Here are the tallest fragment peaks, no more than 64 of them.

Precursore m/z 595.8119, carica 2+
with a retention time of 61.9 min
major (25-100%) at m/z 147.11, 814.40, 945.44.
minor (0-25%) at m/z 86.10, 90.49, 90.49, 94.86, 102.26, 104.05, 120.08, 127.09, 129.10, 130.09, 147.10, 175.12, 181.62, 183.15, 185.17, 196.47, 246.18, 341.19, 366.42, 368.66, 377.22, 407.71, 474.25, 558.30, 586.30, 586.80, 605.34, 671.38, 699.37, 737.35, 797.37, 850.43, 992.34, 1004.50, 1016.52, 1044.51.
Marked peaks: 86.10 imm(L/I) | 104.05 imm(M) | 129.10 y1-H2O | 130.09 y1-NH3 | 147.11 y1 | 246.18 y2 | 341.19 b6-H2O^2+ | 377.22 y3 | 407.71 b7^2+ | 558.30 a5 | 586.30 b5 | 586.80 prec-H2O^2+ | 671.38 a6 | 699.37 b6 | 797.37 b7-NH3 | 814.40 b7 | 945.44 b8 | 1016.52 a9 | 1044.51 b9
Match: NRDSILDMVK (very high)
PTMs: none | Monoisotopic mass: 1189.6125 Da | Precursor error: -2.7 ppm | Intensity explained: 79% | Bonds covered: 5 of 9 | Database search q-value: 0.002

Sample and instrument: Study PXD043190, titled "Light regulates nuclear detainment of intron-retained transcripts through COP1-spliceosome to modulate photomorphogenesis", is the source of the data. The material is from Arabidopsis thaliana. The proteins were cleaved with trypsin. The instrument was Orbitrap Fusion, and the fragmentation method was HCD.